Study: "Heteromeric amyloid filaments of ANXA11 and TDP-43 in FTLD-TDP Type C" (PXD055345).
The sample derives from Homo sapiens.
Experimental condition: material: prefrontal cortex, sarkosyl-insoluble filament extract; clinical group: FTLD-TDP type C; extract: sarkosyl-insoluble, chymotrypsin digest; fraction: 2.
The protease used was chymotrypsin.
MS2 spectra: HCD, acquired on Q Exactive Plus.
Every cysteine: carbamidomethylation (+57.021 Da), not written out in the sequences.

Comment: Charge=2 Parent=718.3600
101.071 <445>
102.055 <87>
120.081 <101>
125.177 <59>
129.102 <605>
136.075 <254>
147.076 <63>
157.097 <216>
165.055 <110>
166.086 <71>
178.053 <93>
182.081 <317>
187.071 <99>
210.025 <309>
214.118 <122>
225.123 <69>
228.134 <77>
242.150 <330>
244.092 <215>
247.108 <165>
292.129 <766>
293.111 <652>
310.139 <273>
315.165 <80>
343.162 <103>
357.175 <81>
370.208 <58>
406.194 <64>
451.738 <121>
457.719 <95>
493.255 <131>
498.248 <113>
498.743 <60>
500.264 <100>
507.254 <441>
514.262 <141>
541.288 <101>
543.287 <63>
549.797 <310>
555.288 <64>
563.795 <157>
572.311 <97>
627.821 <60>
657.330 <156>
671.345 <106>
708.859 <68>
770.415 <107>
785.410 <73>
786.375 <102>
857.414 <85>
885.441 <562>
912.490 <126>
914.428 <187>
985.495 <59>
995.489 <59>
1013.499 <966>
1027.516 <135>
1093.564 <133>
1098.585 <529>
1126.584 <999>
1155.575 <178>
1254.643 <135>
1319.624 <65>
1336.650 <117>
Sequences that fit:
#1 VGGEGTRLDQLQY 0.99
Chemical formula: C61H98N18O22 | Precursor error: -3.4 ppm | Matched intensity: 74% | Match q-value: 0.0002 | Order not shown by the fragments: G5-R7
Identified fragments: 101.07 -> imm Q, 102.06 -> imm E, 129.10 -> a2, 136.08 -> imm Y, 157.10 -> b2, 182.08 -> y1, 187.07 -> internal-GE, 214.12 -> b3, 242.15 -> internal-QL, 244.09 -> internal-DQ, 292.13 -> y2-H2O, 293.11 -> y2-NH3, 310.14 -> y2, 315.17 -> a4, 343.16 -> b4, 357.18 -> internal-LDQ, 370.21 -> internal-QLQ, 406.19 -> y3-NH3, 498.25 -> b10-H2O++, 498.74 -> b10-NH3++, 507.25 -> b10++, 555.29 -> b11-NH3++, 563.80 -> b11++, 627.82 -> b12++, 657.33 -> b7, 770.42 -> b8, 885.44 -> b9, 995.49 -> b10-H2O, 1013.50 -> b10, 1093.56 -> y9, 1098.59 -> a11, 1126.58 -> b11, 1254.64 -> b12, 1319.62 -> y12-NH3, 1336.65 -> y12